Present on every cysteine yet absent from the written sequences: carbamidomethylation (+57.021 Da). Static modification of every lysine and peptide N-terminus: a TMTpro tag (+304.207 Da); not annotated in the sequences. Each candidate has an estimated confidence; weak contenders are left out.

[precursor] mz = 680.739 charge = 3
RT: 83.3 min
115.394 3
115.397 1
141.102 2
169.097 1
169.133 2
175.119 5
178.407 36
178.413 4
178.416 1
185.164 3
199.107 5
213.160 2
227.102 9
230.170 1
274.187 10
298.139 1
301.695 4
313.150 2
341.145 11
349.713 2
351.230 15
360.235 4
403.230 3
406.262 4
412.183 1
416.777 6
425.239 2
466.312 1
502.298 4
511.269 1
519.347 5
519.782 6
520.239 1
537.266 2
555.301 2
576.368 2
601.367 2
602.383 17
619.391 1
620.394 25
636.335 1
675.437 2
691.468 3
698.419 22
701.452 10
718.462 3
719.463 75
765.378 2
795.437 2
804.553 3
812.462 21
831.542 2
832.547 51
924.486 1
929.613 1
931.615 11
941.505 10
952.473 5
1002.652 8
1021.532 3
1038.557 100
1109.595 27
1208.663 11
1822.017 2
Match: TLTVLVAPENPVVEVR - high
Modifications: only the fixed ones
Calculated monoisotopic mass: 2039.1951 Da
Stretches of unproven order: none
Fragment assignments: 175.119 y1, 274.187 y2, 403.230 y3, 502.298 y4, 601.367 y5, 698.419 y6, 349.713 y6^2, 812.462 y7, 941.505 y8, 1038.557 y9, 519.782 y9^2, 1109.595 y10, 555.301 y10^2, 1208.663 y11, 406.262 b1, 519.347 b2, 620.394 b3, 719.463 b4, 832.547 b5, 931.615 b6, 1002.652 b7, 795.437 y7-17, 924.486 y8-17, 1021.532 y9-17, 511.269 y9-17^2, 602.383 b3-18, 701.452 b4-18, 691.468 a4, 804.553 a5, 141.102 AP-28 internal, 169.097 AP internal, 185.164 VL-28 internal, 199.107 PE-28 internal, 213.160 VL internal, 227.102 PE internal, 298.139 APE internal, 341.145 PEN internal, 412.183 APEN internal, 425.239 PVVE internal, 537.266 PENPV internal, 636.335 PENPVV internal

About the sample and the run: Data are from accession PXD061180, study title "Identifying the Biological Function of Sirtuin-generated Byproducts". Material from Homo sapiens was analysed. Conditions of this sample: strain: HCT116; material: cell lysate; extract: soluble fraction after 48-58 °C heat gradient; multiplexed treatments: water control, O-acetyl-ADP-ribose, ADP-ribose, nicotinamide, NAD, AMP (1 mM each). Peptides were produced with trypsin as the protease. For these measurements the instrument was Orbitrap Fusion Lumos and fragmentation was done by HCD.